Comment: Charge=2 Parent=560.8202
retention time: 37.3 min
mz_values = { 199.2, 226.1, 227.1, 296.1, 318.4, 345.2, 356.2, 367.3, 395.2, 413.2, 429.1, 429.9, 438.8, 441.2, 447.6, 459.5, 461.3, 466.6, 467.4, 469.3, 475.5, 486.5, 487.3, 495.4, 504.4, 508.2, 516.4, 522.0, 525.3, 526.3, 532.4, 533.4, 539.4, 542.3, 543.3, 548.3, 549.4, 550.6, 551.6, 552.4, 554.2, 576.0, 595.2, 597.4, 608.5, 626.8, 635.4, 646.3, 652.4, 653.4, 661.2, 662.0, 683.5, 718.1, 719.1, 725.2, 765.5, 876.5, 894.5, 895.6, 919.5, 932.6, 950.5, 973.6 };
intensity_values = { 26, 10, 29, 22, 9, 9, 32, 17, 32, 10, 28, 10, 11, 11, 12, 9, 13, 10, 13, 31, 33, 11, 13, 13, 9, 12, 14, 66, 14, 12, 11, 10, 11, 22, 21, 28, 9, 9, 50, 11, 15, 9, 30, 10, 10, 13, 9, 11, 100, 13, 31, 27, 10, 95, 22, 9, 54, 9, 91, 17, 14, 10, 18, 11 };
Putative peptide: LIEIGSYRGI (confident)
Mods: none
Chemical formula: C51H85N13O15
Bond coverage: 7 of 9
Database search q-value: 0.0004
Organism: Bacillus subtilis
Peptide ends: one end was not made by the enzyme
Residues whose order the peaks leave open: S6-Y7, G9-I10
Peaks accounted for: y3 345.2, y5 595.2, y6 652.4, y7 765.5, y8 894.5, y9++ 504.4, b2 227.1, b3 356.2, b4 469.3, b8 932.6, a2 199.2, a4 441.2, prec-H2O++ 551.6, y6 iso1 653.4, y8 iso1 895.6

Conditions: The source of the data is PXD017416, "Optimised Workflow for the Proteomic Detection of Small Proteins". The biological material was derived from Bacillus subtilis subsp. subtilis str. 168. Conditions of this sample: strain: 168 trp+; material: cells (intracellular proteins); extract: Lys-C digest; method: LTQ Orbitrap Elite, CID. How were the ions fragmented? By CID. Fragments were measured at unit resolution, so match them within 0.5 m/z.